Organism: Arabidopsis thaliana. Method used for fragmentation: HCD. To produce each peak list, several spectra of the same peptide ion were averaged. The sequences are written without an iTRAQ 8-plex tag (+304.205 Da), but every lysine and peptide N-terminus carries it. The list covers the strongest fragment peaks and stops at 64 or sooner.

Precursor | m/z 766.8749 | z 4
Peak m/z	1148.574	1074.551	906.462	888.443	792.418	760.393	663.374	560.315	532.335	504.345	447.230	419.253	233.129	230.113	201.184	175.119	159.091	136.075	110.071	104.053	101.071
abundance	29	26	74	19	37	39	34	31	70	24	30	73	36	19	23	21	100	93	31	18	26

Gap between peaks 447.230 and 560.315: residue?
Here the gap is 113.085, a match for leucine or isoleucine (L/I) with its residue mass of 113.084.

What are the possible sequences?
NIMENPAWYTQYTPYQAEISQGR
Conf.: confident

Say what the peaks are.
Imm-Q 101.071
Imm-M 104.053
Imm-Y 136.075
Imm-W 159.091
y1+ 175.119
int(TQ) 230.113
b1+ 419.253
y4+ 447.230
a2+ 504.345
b2+ 532.335
y5+ 560.315
b3+ 663.374
y7+ 760.393
b4+ 792.418
y8+ 888.443
b5+ 906.462
b7+ 1074.551
y10+ 1148.574

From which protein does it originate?
Glycine dehydrogenase (decarboxylating) 1, mitochondrial (GLDP1, Q94B78), residues 168 to 190 (shared; other genes: 1).

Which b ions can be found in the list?
b1, b2, b3, b4, b5 and b7.